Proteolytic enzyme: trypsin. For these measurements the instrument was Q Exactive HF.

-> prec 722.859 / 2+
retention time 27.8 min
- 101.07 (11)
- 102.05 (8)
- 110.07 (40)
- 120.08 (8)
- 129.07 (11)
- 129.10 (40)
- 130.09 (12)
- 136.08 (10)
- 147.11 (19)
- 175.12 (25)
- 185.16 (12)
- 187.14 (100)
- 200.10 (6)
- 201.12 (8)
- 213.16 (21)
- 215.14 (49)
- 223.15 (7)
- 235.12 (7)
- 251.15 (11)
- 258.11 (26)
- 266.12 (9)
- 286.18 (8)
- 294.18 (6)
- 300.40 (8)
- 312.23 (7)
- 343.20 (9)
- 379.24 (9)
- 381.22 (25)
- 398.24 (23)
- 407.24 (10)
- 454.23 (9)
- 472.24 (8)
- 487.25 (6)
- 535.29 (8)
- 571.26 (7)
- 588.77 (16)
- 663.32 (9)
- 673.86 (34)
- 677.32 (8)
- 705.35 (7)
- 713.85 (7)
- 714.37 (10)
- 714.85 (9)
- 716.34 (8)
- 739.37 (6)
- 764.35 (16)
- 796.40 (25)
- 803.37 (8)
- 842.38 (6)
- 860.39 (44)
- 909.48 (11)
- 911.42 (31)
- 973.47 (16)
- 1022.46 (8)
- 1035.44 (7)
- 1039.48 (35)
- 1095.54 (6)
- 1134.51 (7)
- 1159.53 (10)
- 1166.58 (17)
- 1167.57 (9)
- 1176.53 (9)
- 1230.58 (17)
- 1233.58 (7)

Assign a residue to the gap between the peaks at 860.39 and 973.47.
They sit 113.08 apart, and that matches leucine or isoleucine (L/I) (residue mass 113.08).

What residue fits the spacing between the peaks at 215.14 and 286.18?
The spacing of 71.04 matches alanine (A), whose residue mass is 71.04.

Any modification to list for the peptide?
Yes: oxidation on M11.

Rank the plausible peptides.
{"TIAGEIGSSTM(ox)PHK": "99%"}

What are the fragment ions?
internal AG-CO 101.07 | immonium E 102.05 | immonium H 110.07 | internal AG 129.07 | y1-H2O 129.10 | y1-NH3 130.09 | y1 147.11 | a2 187.14 | b2 215.14 | internal PH 235.12 | internal AGE 258.11 | b3 286.18 | b4 343.20 | y3 381.22 | b5-H2O 454.23 | b5 472.24 | y9 2+ 487.25 | y11-H2O 2+ 571.26 | y13-H2O 2+ 663.32 | prec-H2O 2+ 713.85 | y6 716.34 | y7-CH4SO 739.37 | y8-CH4SO 796.40 | y7 803.37 | y8-H2O 842.38 | y8 860.39 | y9 973.47 | y11-CH4SO 1095.54 | y11 1159.53 | y12-CH4SO 1166.58 | y12 1230.58

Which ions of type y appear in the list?
y1, y3, y6, y7, y8, y9, y11 and y12.

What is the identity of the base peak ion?
That's a2 at m/z 187.14, in other words the first 2 residues (TI), charge 1+, minus CO.

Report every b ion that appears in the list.
b2, b3, b4 and b5.